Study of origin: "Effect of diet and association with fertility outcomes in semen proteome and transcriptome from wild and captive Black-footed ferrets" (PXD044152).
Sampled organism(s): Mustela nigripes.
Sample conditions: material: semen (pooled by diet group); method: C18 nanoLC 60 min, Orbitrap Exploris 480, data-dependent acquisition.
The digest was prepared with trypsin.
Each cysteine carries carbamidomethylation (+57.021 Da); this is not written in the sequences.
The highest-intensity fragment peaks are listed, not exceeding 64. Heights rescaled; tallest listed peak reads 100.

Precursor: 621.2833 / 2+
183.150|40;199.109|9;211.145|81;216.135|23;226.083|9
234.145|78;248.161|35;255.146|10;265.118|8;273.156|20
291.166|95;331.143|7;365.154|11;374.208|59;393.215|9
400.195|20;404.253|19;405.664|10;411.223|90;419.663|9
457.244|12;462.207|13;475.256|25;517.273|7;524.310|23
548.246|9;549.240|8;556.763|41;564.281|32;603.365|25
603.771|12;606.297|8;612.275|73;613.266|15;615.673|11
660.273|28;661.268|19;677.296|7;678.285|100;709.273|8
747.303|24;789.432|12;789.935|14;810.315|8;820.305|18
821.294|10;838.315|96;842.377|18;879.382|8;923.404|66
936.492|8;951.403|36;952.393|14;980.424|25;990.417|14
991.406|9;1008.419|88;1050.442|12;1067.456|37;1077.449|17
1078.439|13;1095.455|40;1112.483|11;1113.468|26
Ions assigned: 234.145 (y2 +SK), 291.166 (y3 +G), 404.253 (y4 +L), 564.281 (y5 +C), 842.377 (y7 +YD), 556.763 (y9^2+ +NR), 400.195 (b3 +ENR), 678.285 (b5 +YD), 838.315 (b6 +C), 419.663 (b6^2+), 951.403 (b7 +L), 1008.419 (b8 +G), 1095.455 (b9 +S), 216.135 (y2-18), 273.156 (y3-18), 548.246 (y9-17^2+), 226.083 (b2-18), 660.273 (b5-18), 661.268 (b5-17), 820.305 (b6-18), 821.294 (b6-17), 990.417 (b8-18), 991.406 (b8-17), 1077.449 (b9-18), 1078.439 (b9-17), 923.404 (a7), 980.424 (a8), 1067.456 (a9), 612.275 (parent-18^2+), 331.143 (int. CLG), 549.240 (int. NRYD)
Candidate: ENRYDCLGSK
Confidence in the match: 99%
Formula: C50H80N16O19S; Calculated monoisotopic mass: 1240.5506 Da; Precursor mass error: +1.1 ppm; Matched intensity: 62%; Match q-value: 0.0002; Protein match: Outer dense fiber protein 1 (ODF1, M3YUL5); Precursor neutral mass: 1240.552 Da; Order not fixed by the main ion series: N2-R3, Y4-D5